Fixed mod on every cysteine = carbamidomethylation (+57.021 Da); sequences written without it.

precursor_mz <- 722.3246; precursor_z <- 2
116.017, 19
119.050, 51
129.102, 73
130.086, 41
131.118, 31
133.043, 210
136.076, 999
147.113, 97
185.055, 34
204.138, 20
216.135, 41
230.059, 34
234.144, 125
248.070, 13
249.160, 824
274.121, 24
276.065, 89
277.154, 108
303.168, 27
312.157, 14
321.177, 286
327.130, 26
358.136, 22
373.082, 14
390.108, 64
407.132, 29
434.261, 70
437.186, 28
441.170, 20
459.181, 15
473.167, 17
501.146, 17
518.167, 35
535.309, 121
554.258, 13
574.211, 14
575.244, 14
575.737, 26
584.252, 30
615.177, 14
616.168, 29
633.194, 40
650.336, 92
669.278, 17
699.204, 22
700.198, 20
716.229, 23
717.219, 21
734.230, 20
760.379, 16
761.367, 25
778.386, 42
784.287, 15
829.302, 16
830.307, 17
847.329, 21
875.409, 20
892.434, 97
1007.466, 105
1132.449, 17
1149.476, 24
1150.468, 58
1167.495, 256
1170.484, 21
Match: YICDNQDTISSK
Posterior probability: 99%
Monoisotopic mass: 1442.6348 Da | Error: -0.1 ppm | Explained intensity: 85% | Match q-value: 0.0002 | Protein: Albumin (ALB, P02769) | Location: 286-297 | Neutral mass: 1442.635 Da
Fragment ions: y1+ 147.11; y2+ 234.14; y3+ 321.18; y4+ 434.26; y5+ 535.31; y6+ 650.34; y8+ 892.43; y9+ 1007.47; y10+ 1167.50; y10++ 584.25; b2+ 277.15; b3+ 437.19; y1-H2O+ 129.10; y1-NH3+ 130.09; y2-H2O+ 216.14; y3-H2O+ 303.17; y7-H2O+ 760.38; y7-NH3+ 761.37; y8-NH3+ 875.41; y10-H2O+ 1149.48; y10-NH3+ 1150.47; y10-H2O++ 575.24; y10-NH3++ 575.74; a2+ 249.16; CD-CO internal 248.07; IC internal 274.12; CD internal 276.07; DNQ internal 358.14; CDN internal 390.11; NQDT internal 459.18; CDNQ internal 518.17; imm C(cam) 133.04; imm Y 136.08

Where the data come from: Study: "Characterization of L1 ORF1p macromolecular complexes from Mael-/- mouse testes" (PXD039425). The specimen is from Mus musculus. Sample conditions: strain: C57BL/6; material: testis extract; genotype: Mael knockout; time: 3 months of age; treatment: anti-ORF1p immunoprecipitation; rnase treatment: RNase A, T1 and I. The proteins underwent trypsin digestion. Acquisition details: instrument Q Exactive, fragmentation HCD.